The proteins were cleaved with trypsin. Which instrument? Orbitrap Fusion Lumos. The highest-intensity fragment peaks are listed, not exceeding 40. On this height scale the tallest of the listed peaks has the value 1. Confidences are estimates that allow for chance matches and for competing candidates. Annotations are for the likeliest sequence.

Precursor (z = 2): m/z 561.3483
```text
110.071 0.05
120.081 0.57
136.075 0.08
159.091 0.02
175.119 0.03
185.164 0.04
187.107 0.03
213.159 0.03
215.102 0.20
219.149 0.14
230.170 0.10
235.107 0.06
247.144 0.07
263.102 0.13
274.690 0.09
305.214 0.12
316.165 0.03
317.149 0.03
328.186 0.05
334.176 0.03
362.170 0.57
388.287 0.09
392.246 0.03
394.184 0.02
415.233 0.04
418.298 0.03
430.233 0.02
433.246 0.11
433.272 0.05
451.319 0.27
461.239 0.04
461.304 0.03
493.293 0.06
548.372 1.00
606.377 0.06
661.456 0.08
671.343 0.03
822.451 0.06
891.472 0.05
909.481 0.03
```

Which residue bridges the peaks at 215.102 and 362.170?
Difference 147.068, in line with phenylalanine (F) (residue mass 147.068).

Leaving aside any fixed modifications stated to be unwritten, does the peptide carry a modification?
Yes. Reportable: a TMTpro tag on K7.

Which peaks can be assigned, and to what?
- y1, 451.32
- y2, 548.37
- y3, 661.46
- b2, 215.10
- b3, 362.17
- b4, 461.24
- a2, 187.11
- a3, 334.18
- a4, 433.25
- int(VI-CO), 185.16
- int(VI), 213.16
- int(FV-CO), 219.15
- int(DF-CO), 235.11
- int(FV), 247.14
- int(DF), 263.10
- immonium F, 120.08
- whole tag, 305.21

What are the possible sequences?
1. VDFVIPK(+304.21), 95%

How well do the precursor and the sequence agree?
m/z calculated: 561.3481. Resulting error: +0.3 ppm.

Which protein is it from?
Cold shock domain-containing protein E1 (Csde1, Q91W50), residues 289 to 295.

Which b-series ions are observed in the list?
b2, b3 and b4.

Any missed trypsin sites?
No missed sites.